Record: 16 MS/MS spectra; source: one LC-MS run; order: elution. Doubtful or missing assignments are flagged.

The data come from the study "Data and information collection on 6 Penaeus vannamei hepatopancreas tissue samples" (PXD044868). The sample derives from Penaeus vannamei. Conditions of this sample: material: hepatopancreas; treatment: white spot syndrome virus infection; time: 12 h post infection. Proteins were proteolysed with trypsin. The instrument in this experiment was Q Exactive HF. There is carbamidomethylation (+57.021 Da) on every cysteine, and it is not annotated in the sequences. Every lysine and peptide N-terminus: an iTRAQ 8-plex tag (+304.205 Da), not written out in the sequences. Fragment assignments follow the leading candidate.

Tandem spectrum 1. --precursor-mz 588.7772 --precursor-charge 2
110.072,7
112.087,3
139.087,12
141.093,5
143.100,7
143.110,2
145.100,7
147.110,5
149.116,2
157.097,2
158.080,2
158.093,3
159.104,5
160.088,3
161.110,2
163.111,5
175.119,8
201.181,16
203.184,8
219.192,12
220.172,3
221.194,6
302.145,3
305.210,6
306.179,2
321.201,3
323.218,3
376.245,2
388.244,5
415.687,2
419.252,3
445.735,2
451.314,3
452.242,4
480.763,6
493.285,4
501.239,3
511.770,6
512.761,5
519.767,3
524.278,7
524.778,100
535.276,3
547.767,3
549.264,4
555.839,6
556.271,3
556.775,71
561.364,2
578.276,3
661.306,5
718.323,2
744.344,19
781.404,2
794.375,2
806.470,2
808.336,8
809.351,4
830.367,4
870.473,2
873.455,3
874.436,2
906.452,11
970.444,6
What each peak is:
m/z 175.119: y1
m/z 578.276: y5
m/z 452.242: b1
m/z 158.093: y1-NH3
m/z 302.145: y3-NH3
m/z 661.306: y6-CH4SO
m/z 556.775: precursor-CH4SO++
m/z 112.087: imm R-NH3
Peptide: M(ox)M(ox)MQSGR (confidence 75%); or M(ox)MM(ox)QSGR (confidence 10%)
The fragments leave the site open.
Measured neutral mass: 1175.540 Da

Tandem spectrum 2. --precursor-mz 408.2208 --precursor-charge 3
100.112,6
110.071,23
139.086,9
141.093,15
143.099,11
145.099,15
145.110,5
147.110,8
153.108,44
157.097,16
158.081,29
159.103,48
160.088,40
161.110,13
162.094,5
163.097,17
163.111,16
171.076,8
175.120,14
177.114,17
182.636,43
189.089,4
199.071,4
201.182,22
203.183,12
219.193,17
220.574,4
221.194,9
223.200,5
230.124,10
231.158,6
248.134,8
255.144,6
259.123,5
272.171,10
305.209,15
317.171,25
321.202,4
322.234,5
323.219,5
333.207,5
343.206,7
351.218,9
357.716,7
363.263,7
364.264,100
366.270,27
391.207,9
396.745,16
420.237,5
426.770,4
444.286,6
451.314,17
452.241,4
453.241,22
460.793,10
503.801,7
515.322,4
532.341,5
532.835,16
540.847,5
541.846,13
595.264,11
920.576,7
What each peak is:
m/z 175.120: y1
m/z 272.171: y2
m/z 343.206: y3
m/z 452.241: b1
m/z 255.144: y2-NH3
Peptide: M(ox)SGGNLAPR (confidence 90%)
Theoretical neutral mass: 1221.6443 Da
Measured neutral mass: 1221.641 Da
Residues the ladder does not order: S2-L6

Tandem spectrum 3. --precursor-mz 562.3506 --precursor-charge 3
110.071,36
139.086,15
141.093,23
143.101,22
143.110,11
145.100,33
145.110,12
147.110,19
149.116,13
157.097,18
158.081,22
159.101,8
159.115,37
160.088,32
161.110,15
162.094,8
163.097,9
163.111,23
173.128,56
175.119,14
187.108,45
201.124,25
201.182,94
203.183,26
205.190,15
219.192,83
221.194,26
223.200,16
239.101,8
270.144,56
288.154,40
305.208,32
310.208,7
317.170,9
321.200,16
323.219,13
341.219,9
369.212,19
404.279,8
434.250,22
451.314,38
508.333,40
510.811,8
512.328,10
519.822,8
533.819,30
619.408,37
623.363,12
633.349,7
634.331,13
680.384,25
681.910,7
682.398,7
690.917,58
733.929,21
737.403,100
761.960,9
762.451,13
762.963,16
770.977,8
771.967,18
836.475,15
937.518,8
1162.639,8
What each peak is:
m/z 451.314: y1
m/z 619.408: y3
m/z 310.208: y3++
m/z 434.250: b1
m/z 634.331: b3
m/z 533.819: b4++
m/z 305.208: tag ion
Peptide: EEAKPAK (confidence 80%)
Measured neutral mass: 1684.030 Da

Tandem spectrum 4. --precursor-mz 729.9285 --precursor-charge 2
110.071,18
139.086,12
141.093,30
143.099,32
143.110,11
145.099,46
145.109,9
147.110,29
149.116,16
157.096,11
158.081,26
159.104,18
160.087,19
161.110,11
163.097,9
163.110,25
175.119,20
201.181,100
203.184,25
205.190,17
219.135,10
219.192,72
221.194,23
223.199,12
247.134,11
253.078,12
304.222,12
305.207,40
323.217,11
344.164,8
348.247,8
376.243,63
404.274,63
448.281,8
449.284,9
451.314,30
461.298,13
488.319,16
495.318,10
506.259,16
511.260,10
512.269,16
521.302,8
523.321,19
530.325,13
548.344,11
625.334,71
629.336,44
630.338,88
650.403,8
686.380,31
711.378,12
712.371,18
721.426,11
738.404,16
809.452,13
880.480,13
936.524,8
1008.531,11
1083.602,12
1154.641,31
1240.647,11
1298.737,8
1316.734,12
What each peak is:
m/z 451.314: y1
m/z 650.403: y3
m/z 936.524: y6
m/z 1083.602: y7
m/z 376.243: b1
m/z 523.321: b2
m/z 738.404: b4
m/z 809.452: b5
m/z 880.480: b6
m/z 1008.531: b7
m/z 348.247: a1
m/z 495.318: a2
m/z 721.426: precursor-NH3++
m/z 305.207: tag ion
Peptide: AFTNAAQK (confidence 90%)
Theoretical neutral mass: 1457.8452 Da
Measured neutral mass: 1457.842 Da
Residues the ladder does not order: T3-N4

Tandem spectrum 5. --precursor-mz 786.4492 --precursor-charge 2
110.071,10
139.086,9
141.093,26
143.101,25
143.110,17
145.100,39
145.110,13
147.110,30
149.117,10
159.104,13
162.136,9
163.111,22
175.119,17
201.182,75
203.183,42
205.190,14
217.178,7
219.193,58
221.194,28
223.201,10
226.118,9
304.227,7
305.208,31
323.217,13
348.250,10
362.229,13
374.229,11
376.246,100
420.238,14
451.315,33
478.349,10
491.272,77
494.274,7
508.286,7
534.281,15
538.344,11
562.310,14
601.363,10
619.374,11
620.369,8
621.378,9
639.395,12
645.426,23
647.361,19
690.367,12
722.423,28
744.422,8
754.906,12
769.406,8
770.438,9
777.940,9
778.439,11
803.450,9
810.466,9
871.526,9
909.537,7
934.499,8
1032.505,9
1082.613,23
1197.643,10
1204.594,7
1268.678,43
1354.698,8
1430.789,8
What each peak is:
m/z 451.315: y1
m/z 538.344: y2
m/z 639.395: y3
m/z 770.438: y4
m/z 1082.613: y7
m/z 376.246: b1
m/z 621.378: y3-H2O
m/z 348.250: a1
m/z 777.940: precursor-NH3++
m/z 305.208: tag ion
m/z 778.439: precursor-NH3++ M+1
Peptide: ANAQLMTSK (confidence 99%)
Theoretical neutral mass: 1570.8962 Da
Measured neutral mass: 1570.884 Da
Residues the ladder does not order: A3-L5

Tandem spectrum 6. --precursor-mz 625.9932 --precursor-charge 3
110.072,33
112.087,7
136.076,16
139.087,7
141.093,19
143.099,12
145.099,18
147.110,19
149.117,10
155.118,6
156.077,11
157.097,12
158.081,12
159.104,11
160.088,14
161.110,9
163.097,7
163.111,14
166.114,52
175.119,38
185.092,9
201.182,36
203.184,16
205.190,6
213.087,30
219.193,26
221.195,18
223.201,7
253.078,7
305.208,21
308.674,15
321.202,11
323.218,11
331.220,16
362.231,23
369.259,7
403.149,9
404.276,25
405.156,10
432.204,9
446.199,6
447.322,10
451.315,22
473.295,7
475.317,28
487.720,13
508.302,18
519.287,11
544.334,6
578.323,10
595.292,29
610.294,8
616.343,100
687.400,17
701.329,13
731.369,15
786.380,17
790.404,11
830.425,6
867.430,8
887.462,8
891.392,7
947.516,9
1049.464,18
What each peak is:
m/z 175.119: y1
m/z 331.220: y2
m/z 166.114: y2++
m/z 595.292: y9++
m/z 701.329: y11++
m/z 362.231: b1
m/z 475.317: b2
m/z 687.400: b4
m/z 447.322: a2
m/z 112.087: imm R-NH3
Peptide: GIPDLNEQVCDRR (confidence 90%)
Theoretical neutral mass: 1874.9575 Da
Measured neutral mass: 1874.958 Da
Residues the ladder does not order: P3-D4, L5-D11

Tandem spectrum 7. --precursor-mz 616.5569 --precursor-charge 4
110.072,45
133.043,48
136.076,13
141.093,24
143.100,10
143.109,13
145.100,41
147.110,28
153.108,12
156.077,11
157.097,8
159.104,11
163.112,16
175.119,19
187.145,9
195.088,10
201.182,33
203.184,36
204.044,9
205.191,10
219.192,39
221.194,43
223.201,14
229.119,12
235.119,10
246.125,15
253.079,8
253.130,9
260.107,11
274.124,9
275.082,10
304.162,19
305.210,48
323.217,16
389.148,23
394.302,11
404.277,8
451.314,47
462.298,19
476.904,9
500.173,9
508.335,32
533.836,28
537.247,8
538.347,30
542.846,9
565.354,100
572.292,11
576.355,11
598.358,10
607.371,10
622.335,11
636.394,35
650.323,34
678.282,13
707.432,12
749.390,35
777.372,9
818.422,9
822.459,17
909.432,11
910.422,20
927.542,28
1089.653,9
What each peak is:
m/z 175.119: y1
m/z 304.162: y2
m/z 678.282: y5
m/z 462.298: b2++
m/z 576.355: b4++
m/z 133.043: imm C(cam)
m/z 305.210: tag ion
Peptide: WKLDCNTCVCVDER (confidence 90%)
Theoretical neutral mass: 2462.1966 Da
Measured neutral mass: 2462.198 Da
Residues the ladder does not order: W1-K2, L3-D4, C5-V9, C10-D12

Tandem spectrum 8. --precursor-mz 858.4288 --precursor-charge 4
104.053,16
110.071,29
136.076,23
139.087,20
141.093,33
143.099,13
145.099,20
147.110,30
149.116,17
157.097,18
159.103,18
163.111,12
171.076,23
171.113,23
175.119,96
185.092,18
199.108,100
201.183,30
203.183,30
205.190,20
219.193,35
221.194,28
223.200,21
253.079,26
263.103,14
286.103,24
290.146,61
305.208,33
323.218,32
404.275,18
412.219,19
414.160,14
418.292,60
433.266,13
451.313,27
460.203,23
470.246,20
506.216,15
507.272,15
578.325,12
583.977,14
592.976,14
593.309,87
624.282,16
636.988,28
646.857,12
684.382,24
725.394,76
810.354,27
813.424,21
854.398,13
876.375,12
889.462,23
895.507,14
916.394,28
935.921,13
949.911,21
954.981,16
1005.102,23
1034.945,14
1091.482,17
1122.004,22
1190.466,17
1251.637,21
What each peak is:
m/z 175.119: y1
m/z 470.246: y4
m/z 684.382: y6
m/z 813.424: y7
m/z 578.325: b5++
m/z 646.857: b6++
m/z 889.462: b10++
m/z 593.309: b10+++
m/z 954.981: b11++
m/z 636.988: b11+++
m/z 104.053: imm M
m/z 110.071: imm H
Peptide: KSTDDHLENEMVFDSNFETLSHAR (confidence 90%)
Theoretical neutral mass: 3429.6721 Da
Measured neutral mass: 3429.686 Da
Residues the ladder does not order: K1-D5, L7-E10, V12-F17, T19-L20, S21-A23

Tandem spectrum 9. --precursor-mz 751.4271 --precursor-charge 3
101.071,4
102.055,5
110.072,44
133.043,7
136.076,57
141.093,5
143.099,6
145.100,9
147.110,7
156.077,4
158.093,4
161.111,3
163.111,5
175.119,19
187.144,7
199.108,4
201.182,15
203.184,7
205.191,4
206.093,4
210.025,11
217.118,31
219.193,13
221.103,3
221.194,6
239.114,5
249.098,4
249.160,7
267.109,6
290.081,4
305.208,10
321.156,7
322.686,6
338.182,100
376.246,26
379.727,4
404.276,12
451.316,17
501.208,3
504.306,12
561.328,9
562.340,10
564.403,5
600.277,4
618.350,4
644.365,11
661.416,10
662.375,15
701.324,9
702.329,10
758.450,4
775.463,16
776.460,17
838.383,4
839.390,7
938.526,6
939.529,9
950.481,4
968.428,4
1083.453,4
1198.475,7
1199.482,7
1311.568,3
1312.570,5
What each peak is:
m/z 451.316: y1
m/z 564.403: y2
m/z 376.246: b1
m/z 776.460: b5
m/z 758.450: b5-H2O
m/z 562.340: a3
m/z 101.071: imm Q
Peptide: AVDSVAGNAVLDGSQLK (confidence 55%); or NKYFPGISRIEYR via the M+1 peak (confidence 10%)
More than one peptide fits the precursor and some of the fragments.
Measured neutral mass: 2251.259 Da
Further peaks fit a co-eluting peptide: AQGTLYIDDEHTFDYR [z=3] - y1 175.119, y2 338.182, b2 504.306, b3 561.328, y4 600.277, b4 662.375, y5 701.324, b5 775.463, y6 838.383, b6 938.526

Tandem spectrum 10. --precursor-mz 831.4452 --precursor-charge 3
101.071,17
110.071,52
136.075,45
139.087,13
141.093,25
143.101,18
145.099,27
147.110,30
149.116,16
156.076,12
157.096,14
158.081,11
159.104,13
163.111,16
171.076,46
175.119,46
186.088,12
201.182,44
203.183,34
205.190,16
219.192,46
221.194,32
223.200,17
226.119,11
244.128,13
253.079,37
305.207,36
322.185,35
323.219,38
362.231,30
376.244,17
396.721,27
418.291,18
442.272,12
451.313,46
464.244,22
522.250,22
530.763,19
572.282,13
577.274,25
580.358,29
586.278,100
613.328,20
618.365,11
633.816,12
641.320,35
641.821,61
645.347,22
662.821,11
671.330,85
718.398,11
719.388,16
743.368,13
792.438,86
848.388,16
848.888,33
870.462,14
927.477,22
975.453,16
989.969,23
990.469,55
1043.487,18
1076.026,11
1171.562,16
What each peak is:
m/z 451.313: y1
m/z 580.358: y2
m/z 792.438: y4
m/z 396.721: y4++
m/z 442.272: b1
m/z 1043.487: b6
m/z 522.250: b6++
m/z 1171.562: b7
m/z 586.278: b7++
m/z 671.330: b9++
m/z 577.274: b7-H2O++
m/z 633.816: b8-H2O++
m/z 662.821: b9-NH3++
m/z 101.071: imm Q
m/z 110.071: imm H
Peptide: HIDDEEQLGVFIPDEK (confidence 90%)
Theoretical neutral mass: 2491.3056 Da
Measured neutral mass: 2491.314 Da
Residues the ladder does not order: I2-E6, L8-G9, V10-I12, P13-D14

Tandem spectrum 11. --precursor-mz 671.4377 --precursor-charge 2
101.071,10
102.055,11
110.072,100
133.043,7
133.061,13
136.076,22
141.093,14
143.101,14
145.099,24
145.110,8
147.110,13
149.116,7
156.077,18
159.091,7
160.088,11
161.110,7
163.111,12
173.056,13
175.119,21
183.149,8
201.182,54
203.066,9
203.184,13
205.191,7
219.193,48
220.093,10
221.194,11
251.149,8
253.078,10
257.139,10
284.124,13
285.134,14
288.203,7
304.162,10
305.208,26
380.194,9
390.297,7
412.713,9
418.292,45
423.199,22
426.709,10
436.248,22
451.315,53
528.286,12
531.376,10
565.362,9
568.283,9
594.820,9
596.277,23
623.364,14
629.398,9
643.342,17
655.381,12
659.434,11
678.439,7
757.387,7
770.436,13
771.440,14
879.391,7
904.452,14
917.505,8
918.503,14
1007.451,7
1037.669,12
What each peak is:
m/z 451.315: y1
m/z 678.439: y4
m/z 418.292: b1
m/z 565.362: b2
m/z 390.297: a1
Peptide: LFVGGIK (confidence 45%); or IFVGGLK (confidence 45%)
These differ only by I and L, which have the same mass.
Measured neutral mass: 1340.861 Da

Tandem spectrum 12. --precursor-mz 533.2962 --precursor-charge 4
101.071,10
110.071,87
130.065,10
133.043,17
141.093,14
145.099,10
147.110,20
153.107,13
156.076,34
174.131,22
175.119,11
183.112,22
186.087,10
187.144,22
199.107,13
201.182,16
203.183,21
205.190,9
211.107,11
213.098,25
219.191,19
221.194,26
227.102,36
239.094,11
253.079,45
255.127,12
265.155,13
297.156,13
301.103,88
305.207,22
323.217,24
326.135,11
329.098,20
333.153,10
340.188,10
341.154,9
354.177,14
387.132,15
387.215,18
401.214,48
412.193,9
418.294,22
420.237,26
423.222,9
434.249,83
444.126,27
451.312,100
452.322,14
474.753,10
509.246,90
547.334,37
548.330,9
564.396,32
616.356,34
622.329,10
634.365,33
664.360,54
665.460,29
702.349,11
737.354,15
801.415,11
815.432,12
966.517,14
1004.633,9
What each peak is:
m/z 451.312: y1
m/z 564.396: y2
m/z 665.460: y3
m/z 1004.633: y6
m/z 434.249: b1
m/z 547.334: b2
m/z 634.365: b3
m/z 966.517: b6
m/z 616.356: b3-H2O
m/z 333.153: internal-FGQ
m/z 387.132: internal-CPE
m/z 101.071: imm Q
m/z 133.043: imm C(cam)
m/z 305.207: tag ion
Peptide: EISFGQCPEITLK (confidence 99%)
Theoretical neutral mass: 2129.1652 Da
Measured neutral mass: 2129.156 Da
Residues the ladder does not order: F4-Q6, P8-I10

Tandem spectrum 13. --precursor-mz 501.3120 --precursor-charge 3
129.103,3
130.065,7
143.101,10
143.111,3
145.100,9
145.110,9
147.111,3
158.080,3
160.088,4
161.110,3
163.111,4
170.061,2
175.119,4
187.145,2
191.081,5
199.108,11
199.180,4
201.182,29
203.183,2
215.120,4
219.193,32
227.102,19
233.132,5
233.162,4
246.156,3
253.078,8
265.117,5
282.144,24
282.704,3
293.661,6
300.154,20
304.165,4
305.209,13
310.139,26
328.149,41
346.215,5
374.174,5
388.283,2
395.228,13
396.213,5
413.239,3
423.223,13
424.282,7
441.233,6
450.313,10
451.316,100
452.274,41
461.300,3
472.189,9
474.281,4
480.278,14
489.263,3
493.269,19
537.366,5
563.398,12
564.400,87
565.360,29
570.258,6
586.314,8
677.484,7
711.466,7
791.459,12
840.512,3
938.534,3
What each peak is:
m/z 451.316: y1
m/z 564.400: y2
m/z 282.704: y2++
m/z 711.466: y3
m/z 840.512: y4
m/z 452.274: b1
m/z 565.360: b2
m/z 791.459: b4
m/z 938.534: b5
m/z 424.282: a1
m/z 537.366: a2
m/z 305.209: tag ion
Peptide: FIPEFIK (confidence 95%)
Theoretical neutral mass: 1500.9166 Da
Measured neutral mass: 1500.914 Da
Residues the ladder does not order: none

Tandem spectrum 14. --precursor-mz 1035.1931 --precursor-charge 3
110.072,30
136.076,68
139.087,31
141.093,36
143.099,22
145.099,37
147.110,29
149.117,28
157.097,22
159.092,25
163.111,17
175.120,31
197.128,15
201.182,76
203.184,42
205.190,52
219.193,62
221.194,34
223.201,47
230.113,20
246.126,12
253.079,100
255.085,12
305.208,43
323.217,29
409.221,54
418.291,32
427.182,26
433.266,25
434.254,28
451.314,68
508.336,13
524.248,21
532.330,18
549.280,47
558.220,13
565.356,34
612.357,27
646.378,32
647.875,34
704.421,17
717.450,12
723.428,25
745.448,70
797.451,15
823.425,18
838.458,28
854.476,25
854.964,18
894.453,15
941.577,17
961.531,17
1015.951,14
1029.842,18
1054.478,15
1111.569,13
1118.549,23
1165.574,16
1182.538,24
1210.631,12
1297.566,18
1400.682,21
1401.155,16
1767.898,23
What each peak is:
m/z 175.120: y1
m/z 409.221: y3
m/z 524.248: y4
m/z 894.453: y7
m/z 1054.478: y8
m/z 1182.538: y9
m/z 1297.566: y10
m/z 434.254: b1
m/z 549.280: b2
m/z 612.357: b5++
m/z 647.875: b6++
m/z 704.421: b7++
m/z 797.451: b9++
m/z 854.476: b10++
m/z 961.531: b12++
m/z 159.092: imm W
Peptide: EDIKEALGENVDQCAWIDFSR (confidence 99%)
Theoretical neutral mass: 3102.5542 Da
Measured neutral mass: 3102.557 Da
Residues the ladder does not order: I3-E5, G8-E9, A15-I17, F19-S20

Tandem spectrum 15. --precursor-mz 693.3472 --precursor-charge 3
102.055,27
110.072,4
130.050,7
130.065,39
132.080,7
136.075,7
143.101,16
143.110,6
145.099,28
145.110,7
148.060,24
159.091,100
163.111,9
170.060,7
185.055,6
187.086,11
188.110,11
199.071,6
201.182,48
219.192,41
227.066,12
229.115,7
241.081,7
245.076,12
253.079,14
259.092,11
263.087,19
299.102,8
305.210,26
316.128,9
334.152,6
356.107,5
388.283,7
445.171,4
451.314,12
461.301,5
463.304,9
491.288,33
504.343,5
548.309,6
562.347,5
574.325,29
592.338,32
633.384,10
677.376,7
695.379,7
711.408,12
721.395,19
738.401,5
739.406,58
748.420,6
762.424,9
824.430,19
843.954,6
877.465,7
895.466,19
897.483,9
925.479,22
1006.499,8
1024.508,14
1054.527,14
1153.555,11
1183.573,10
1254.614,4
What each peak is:
m/z 148.060: y1
m/z 263.087: y2
m/z 824.430: y4
m/z 895.466: y5
m/z 1024.508: y6
m/z 1153.555: y7
m/z 491.288: b1
m/z 592.338: b2
m/z 739.406: b3
m/z 925.479: b4
m/z 1054.527: b5
m/z 1183.573: b6
m/z 1254.614: b7
m/z 843.954: b8++
m/z 130.050: y1-H2O
m/z 245.076: y2-H2O
m/z 1006.499: y6-H2O
m/z 574.325: b2-H2O
m/z 721.395: b3-H2O
m/z 711.408: a3
m/z 241.081: internal-EE-H2O
m/z 259.092: internal-EE
m/z 316.128: internal-WE
m/z 334.152: internal-FW
m/z 445.171: internal-WEE
m/z 504.343: internal-AK
m/z 562.347: internal-KE
m/z 633.384: internal-EAK
m/z 677.376: internal-KED
m/z 762.424: internal-EEAK
m/z 102.055: imm E
m/z 159.091: imm W
m/z 305.210: tag ion
Peptide: WTFWEEAKEDE (confidence 99%)
Theoretical neutral mass: 2077.0254 Da
Measured neutral mass: 2077.020 Da
Residues the ladder does not order: none

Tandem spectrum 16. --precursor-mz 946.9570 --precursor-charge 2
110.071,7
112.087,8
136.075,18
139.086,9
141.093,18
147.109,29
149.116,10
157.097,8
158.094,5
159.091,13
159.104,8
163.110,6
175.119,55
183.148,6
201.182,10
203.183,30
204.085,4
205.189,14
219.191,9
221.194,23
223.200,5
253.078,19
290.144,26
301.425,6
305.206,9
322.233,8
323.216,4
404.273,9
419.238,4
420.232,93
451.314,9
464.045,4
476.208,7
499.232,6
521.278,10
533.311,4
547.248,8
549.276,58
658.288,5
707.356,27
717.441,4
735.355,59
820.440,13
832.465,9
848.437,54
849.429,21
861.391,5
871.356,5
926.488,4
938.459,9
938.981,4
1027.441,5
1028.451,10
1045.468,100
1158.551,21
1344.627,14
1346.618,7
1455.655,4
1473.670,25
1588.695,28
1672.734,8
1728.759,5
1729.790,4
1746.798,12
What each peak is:
m/z 175.119: y1
m/z 290.144: y2
m/z 476.208: y4
m/z 547.248: y5
m/z 861.391: y7
m/z 1045.468: y9
m/z 1158.551: y10
m/z 1344.627: y11
m/z 1473.670: y12
m/z 420.232: b1
m/z 549.276: b2
m/z 735.355: b3
m/z 848.437: b4
m/z 158.094: y1-NH3
m/z 658.288: y6-NH3
m/z 1027.441: y9-H2O
m/z 1028.451: y9-NH3
m/z 1455.655: y12-H2O
m/z 521.278: a2
m/z 707.356: a3
m/z 938.459: precursor-NH3++
m/z 112.087: imm R-NH3
m/z 159.091: imm W
Peptide: DEWLPSWQAGEDR (confidence 99%)
Theoretical neutral mass: 1891.9007 Da
Measured neutral mass: 1891.899 Da
Residues the ladder does not order: P5-S6, W7-Q8, G10-E11